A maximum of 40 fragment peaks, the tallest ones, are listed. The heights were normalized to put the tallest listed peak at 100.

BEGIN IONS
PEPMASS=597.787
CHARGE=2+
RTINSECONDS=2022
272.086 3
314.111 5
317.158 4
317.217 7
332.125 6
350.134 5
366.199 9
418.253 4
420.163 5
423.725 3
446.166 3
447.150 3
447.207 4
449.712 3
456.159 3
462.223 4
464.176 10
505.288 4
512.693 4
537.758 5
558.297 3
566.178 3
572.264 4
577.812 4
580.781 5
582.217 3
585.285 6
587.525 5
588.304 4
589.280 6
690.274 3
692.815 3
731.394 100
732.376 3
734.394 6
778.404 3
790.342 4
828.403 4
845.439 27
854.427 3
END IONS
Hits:
1. SDFNPESTGLK: 0.90
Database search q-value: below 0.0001; Source protein: 4-hydroxyphenylpyruvate dioxygenase (SAMN05444388_10985, A0A1M5S156); Location: 173-183; Organism: Flavobacterium johnsoniae; Neutral mass: 1193.559 Da
Ions assigned:
317.217,y3
332.125,b3-H2O
350.134,b3
366.199,y7++
446.166,b4-H2O
447.150,b4-NH3
464.176,b4
585.285,internal PESTGL
589.280,precursor-NH3++
690.274,b6
731.394,y7
828.403,y8-NH3
845.439,y8

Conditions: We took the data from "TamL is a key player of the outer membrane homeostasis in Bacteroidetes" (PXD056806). The sample derives from Flavobacterium johnsoniae. Sample conditions: medium: CYE medium. Proteolysis was carried out with trypsin. Data acquired on timsTOF Pro.